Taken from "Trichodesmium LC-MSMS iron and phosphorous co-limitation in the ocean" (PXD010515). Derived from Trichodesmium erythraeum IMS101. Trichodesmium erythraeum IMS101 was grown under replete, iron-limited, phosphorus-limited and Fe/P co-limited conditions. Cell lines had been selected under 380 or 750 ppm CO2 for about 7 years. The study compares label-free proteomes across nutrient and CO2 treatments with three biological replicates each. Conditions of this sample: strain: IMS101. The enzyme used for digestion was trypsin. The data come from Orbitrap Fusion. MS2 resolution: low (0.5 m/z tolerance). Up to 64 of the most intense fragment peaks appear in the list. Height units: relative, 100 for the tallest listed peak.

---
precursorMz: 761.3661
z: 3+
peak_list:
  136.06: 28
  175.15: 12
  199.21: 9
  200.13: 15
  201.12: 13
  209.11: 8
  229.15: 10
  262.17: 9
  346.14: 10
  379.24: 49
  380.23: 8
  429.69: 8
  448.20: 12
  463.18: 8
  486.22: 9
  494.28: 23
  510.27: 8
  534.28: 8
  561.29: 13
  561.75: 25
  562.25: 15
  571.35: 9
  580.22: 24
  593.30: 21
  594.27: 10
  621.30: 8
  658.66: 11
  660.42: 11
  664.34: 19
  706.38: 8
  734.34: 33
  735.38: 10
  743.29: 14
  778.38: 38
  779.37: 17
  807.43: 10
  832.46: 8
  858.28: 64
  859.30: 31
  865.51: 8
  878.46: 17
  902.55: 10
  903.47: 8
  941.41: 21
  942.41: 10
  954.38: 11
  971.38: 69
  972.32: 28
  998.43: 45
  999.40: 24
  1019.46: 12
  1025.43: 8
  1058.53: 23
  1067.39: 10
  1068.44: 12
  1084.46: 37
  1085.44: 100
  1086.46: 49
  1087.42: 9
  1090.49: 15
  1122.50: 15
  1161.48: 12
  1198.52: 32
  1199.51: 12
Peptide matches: {"AHNQEYDLLLSGYNAVDFGR": "very strong"}
Modified residues: none
Monoisotopic mass: 2281.0764 Da
Bond coverage: 15 of 19
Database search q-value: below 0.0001
Stretches of unproven order: A1-H2, N3-E5, F18-G19
Fragment matches: immonium Y (136.06), y1 (175.15), b2 (209.11), y3 (379.24), y3 isotope (380.23), b7^2 (429.69), b8^2 (486.22), y4 (494.28), y10-H2O^2 (534.28), b5-H2O (562.25), b5 (580.22), y5 (593.30), y5 isotope (594.27), y6 (664.34), b6 (743.29), y7 (778.38), y7 isotope (779.37), b7 (858.28), b7 isotope (859.30), y8 (941.41), y8 isotope (942.41), b8-NH3 (954.38), b8 (971.38), b8 isotope (972.32), y9 (998.43), y9 isotope (999.40), y10-NH3 (1068.44), b9 (1084.46), y10 (1085.44), y10 isotope (1086.46), y11 (1198.52), y11 isotope (1199.51)